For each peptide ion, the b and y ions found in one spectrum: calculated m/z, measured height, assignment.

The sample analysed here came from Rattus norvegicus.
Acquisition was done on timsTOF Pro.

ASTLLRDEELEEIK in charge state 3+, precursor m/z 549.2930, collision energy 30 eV
260.197:1.00 y2
389.239:0.88 y3
631.366:0.38 y5
637.335:0.49 y10(2+)
642.393:0.80 b6
693.877:0.48 y11(2+)
744.401:0.71 y12(2+)
760.409:0.79 y6
787.917:0.79 y13(2+)
886.463:0.45 b8